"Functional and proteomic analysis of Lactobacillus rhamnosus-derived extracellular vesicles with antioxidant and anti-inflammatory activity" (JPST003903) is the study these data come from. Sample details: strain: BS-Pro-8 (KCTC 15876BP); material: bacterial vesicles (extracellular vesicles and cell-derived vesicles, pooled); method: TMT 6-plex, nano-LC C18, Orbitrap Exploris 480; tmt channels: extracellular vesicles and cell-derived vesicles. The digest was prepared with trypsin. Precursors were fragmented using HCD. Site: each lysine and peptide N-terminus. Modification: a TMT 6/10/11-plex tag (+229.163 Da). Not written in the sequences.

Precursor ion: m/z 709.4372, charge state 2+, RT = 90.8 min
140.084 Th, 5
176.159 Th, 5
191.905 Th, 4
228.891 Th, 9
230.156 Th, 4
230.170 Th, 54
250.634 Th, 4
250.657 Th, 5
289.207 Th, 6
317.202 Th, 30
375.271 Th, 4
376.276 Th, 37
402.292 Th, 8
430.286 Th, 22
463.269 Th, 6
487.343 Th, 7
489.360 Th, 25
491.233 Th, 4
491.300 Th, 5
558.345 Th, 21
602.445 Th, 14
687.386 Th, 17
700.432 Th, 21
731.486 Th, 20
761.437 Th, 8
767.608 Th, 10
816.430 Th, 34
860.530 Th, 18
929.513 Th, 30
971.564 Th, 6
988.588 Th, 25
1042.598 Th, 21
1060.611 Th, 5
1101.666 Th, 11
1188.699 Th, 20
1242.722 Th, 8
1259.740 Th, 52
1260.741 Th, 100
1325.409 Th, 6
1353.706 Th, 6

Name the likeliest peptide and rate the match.
SIQEEIIK
Estimated probability: 99%
Lower-ranked matches: none

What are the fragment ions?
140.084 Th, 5 [unknown]
176.159 Th, 5 [unknown]
191.905 Th, 4 [unknown]
228.891 Th, 9 [unknown]
230.156 Th, 4 [unknown]
230.170 Th, 54 [cleaved tag]
250.634 Th, 4 [unknown]
250.657 Th, 5 [unknown]
289.207 Th, 6 [a1]
317.202 Th, 30 [b1]
375.271 Th, 4 [unknown]
376.276 Th, 37 [y1]
402.292 Th, 8 [a2]
430.286 Th, 22 [b2]
463.269 Th, 6 [unknown]
487.343 Th, 7 [unknown]
489.360 Th, 25 [y2]
491.233 Th, 4 [unknown]
491.300 Th, 5 [unknown]
558.345 Th, 21 [b3]
602.445 Th, 14 [y3]
687.386 Th, 17 [b4]
700.432 Th, 21 [prec-H2O^2+]
731.486 Th, 20 [y4]
761.437 Th, 8 [unknown]
767.608 Th, 10 [unknown]
816.430 Th, 34 [b5]
860.530 Th, 18 [y5]
929.513 Th, 30 [b6]
971.564 Th, 6 [y6-NH3]
988.588 Th, 25 [y6]
1042.598 Th, 21 [b7]
1060.611 Th, 5 [unknown]
1101.666 Th, 11 [y7]
1188.699 Th, 20 [unknown]
1242.722 Th, 8 [unknown]
1259.740 Th, 52 [unknown]
1260.741 Th, 100 [unknown]
1325.409 Th, 6 [unknown]
1353.706 Th, 6 [unknown]

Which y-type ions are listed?
y1, y2, y3, y4, y5, y6 and y7.